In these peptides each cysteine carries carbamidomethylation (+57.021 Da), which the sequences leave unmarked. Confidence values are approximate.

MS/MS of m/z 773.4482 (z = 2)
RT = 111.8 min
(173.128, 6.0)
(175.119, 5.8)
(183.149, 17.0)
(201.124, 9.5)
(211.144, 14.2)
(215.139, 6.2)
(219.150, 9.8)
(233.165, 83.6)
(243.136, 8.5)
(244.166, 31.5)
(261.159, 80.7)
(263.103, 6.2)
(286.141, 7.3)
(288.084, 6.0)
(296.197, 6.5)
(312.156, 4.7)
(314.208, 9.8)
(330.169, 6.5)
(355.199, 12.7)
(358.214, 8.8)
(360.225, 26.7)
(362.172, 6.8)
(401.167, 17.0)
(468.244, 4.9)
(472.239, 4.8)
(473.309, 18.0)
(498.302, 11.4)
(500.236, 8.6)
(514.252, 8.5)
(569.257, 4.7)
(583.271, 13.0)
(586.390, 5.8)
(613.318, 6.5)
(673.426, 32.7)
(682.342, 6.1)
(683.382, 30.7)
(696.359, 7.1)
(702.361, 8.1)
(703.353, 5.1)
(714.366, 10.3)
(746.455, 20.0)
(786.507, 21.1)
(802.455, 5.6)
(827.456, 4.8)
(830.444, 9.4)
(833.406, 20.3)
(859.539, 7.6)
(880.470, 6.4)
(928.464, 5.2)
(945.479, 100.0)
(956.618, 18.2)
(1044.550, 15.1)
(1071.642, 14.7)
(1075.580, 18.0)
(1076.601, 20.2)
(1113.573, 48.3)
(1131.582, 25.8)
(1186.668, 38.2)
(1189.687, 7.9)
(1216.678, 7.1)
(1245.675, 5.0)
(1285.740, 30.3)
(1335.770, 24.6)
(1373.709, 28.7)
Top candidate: IFVDDGLISLIVNK
Confidence: 99%
Molecular formula: C72H120N16O21 | Error: +0.3 ppm | Share of listed intensity explained: 39% | Cleavages seen: 10 of 13
Peak assignments: 233.165 -> a2; 261.159 -> b2; 286.141 -> int DGL; 288.084 -> int DDG; 296.197 -> int LIS-H2O; 314.208 -> int LIS; 360.225 -> b3; 362.172 -> int FVD; 401.167 -> int DDGL; 473.309 -> y4; 586.390 -> y5; 673.426 -> y6; 786.507 -> y7; 956.618 -> y9; 1071.642 -> y10; 1186.668 -> b11; 1285.740 -> b12

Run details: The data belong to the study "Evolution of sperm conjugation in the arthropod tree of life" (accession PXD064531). Sample details: organism: Cuerna striata; material: spermatostyles (pooled from several males); extract: SDS-PAGE gel slice, in-gel tryptic digest; fraction: gel slice 3. Proteins were proteolysed with trypsin. The instrument in this experiment was Orbitrap Fusion Lumos.